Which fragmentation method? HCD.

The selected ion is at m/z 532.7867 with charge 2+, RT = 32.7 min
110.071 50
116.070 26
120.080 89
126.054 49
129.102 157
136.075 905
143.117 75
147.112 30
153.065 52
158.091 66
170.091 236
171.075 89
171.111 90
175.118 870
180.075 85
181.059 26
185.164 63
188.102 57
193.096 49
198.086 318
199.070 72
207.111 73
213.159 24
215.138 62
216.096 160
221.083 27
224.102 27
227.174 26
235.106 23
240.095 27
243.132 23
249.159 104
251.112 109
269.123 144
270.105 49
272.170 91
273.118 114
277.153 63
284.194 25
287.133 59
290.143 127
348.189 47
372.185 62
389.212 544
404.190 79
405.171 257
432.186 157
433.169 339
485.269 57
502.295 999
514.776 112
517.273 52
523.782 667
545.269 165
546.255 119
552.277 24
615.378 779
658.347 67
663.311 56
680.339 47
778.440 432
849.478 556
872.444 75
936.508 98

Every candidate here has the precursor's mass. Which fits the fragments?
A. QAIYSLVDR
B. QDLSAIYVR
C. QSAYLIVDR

The peptide is QSAYLIVDR (C).

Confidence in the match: 99%
Fragment assignments:
* 502.295 = y4
* 136.075 = Imm-Y
* 175.118 = y1
* 615.378 = y5
* 523.782 = prec-H2O²⁺
* 849.478 = y7
* 389.212 = y3
* 778.440 = y6
* 433.169 = b4-NH3
* 198.086 = b2-H2O
* 545.269 = b5-H2O
* 216.096 = b2
* 432.186 = b4-H2O
* 269.123 = b3-H2O
* 290.143 = y2
* 546.255 = b5-NH3
* 273.118 = y2-NH3
* 249.159 = internal YL-CO
* 936.508 = y8
* 872.444 = b8-H2O
* 207.111 = internal AY-CO
* 199.070 = b2-NH3
* 658.347 = b6-H2O
* 158.091 = y1-NH3
* 277.153 = internal YL
* 185.164 = internal IV-CO
* 372.185 = y3-NH3
* 287.133 = b3
* 188.102 = a2
* 485.269 = y4-NH3
* 270.105 = b3-NH3
* 348.189 = internal AYL
* 227.174 = internal LI
* 213.159 = internal IV
* 235.106 = internal AY